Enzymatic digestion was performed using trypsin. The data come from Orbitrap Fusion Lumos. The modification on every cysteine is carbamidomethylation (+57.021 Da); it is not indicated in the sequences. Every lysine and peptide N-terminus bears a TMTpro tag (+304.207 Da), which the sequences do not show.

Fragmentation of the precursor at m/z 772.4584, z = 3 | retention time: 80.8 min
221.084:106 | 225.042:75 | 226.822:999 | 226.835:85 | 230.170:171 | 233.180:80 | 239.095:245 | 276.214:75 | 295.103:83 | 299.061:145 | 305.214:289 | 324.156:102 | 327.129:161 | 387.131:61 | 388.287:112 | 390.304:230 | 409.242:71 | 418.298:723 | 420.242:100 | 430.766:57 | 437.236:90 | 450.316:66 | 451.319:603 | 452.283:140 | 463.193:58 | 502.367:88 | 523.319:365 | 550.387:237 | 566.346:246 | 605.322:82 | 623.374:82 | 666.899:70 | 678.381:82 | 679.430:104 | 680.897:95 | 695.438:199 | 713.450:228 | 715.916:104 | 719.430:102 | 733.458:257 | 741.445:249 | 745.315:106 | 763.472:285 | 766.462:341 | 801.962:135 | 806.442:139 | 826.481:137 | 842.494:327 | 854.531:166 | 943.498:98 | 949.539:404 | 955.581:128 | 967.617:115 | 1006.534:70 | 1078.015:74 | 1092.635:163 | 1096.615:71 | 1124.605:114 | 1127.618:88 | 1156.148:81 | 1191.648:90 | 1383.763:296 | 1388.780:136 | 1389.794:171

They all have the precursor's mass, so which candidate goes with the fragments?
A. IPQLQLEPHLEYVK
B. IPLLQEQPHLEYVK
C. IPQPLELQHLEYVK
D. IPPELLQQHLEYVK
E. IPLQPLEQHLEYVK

It's D: IPPELLQQHLEYVK. In terms of matched b and y ions, the counts are 10 for A, 10 for B, 10 for C, 13 for D and 10 for E.

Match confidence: 0.99
What each peak is: 305.214 is cleaved tag | 324.156 is int. PPE | 390.304 is a1 | 418.298 is b1 | 437.236 is int. PPEL | 451.319 is y1 | 550.387 is y2 | 678.381 is int. PPELLQ | 680.897 is b9^2+ | 695.438 is y3-H2O | 713.450 is y3 | 741.445 is b4 | 801.962 is b11^2+ | 842.494 is y4 | 854.531 is b5 | 949.539 is y13^2+ | 955.581 is y5 | 967.617 is b6 | 1092.635 is y6